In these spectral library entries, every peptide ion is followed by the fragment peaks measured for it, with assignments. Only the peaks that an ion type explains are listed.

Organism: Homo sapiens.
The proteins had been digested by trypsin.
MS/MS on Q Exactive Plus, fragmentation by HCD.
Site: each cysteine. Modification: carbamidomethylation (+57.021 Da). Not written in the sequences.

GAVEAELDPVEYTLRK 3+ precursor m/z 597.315
129.102/26 "y1-H2O",130.086/7 "y1-NH3",147.112/7 "y1",228.134/16 "b3",340.152/7 "int. ELD-H2O",357.180/7 "b4",358.162/8 "int. ELD",503.289/35 "y8 2+",560.803/11 "y9 2+",680.414/11 "y5"
717.382/24 "y12 2+",772.907/8 "y13-H2O 2+",773.408/18 "y13-NH3 2+",781.917/100 "y13 2+",809.454/21 "y6",908.522/11 "y7",1005.573/68 "y8",1120.594/11 "y9"
Estimated probability: 99%

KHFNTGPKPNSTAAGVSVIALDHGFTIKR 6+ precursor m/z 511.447
110.071/7 "imm. H",129.102/37 "int. GV-CO",157.098/7 "int. GV",157.133/15 "int. IA-CO",159.113/30 "int. VS-CO",175.119/20 "y1",185.128/14 "int. IA",187.108/17 "int. VS",226.119/14 "int. TAA-H2O",244.127/9 "int. TAA"
266.162/9 "b2",300.191/7 "int. SVI",371.230/8 "int. SVIA",386.554/8 "y10 3+",413.233/11 "b3",429.750/50 "y7 2+",487.260/20 "y8 2+",517.345/11 "y4",543.806/28 "y9 2+",552.789/10 "b10-NH3 2+"
561.296/7 "b10 2+",579.324/86 "y10 2+",595.808/10 "b11-H2O 2+",628.315/8 "b5",635.866/100 "y11 2+",646.336/24 "b12-H2O 2+",655.335/17 "b12 2+",681.848/9 "b13-H2O 2+",682.348/14 "b13-NH3 2+",685.404/17 "y12 2+"
690.853/40 "b13 2+",721.437/55 "y6",726.377/17 "b14 2+",728.917/45 "y13 2+",746.373/11 "b15-NH3 2+",754.883/36 "b15 2+",755.383/39 "b15 2+ 13C",806.961/9 "y15 2+",839.425/10 "b17-NH3 2+",858.495/28 "y7"
973.516/24 "y8",1086.601/8 "y9",1157.640/12 "y10"
Estimated probability: 99%

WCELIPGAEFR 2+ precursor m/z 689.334
120.081/64 "imm. F",159.091/16 "imm. W",175.119/15 "y1",258.108/10 "int. GAE",476.163/9 "b3",676.341/100 "y6",789.437/19 "y7",902.507/19 "y8",1031.565/31 "y9",1191.578/12 "y10"
Estimated probability: 99%

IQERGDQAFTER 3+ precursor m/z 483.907
120.081/12 "imm. F",175.119/38 "y1",405.210/27 "y3",552.276/38 "y4",596.271/18 "y10-NH3 2+",604.785/61 "y10 2+",623.315/25 "y5",659.811/15 "y11-H2O 2+",660.303/28 "y11-NH3 2+",660.806/29 "y11-NH3 2+ 13C"
668.814/100 "y11 2+",751.370/12 "y6",827.394/10 "b7"
Estimated probability: 99%

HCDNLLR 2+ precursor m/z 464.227
110.071/54 "imm. H",175.119/21 "y1",298.097/12 "b2",395.696/3 "y6 2+",413.121/3 "b3",515.330/20 "y4",527.171/4 "b4",630.355/32 "y5",640.254/8 "b5",753.336/5 "b6"
773.355/5 "y6-NH3",790.386/100 "y6"
Estimated probability: 98%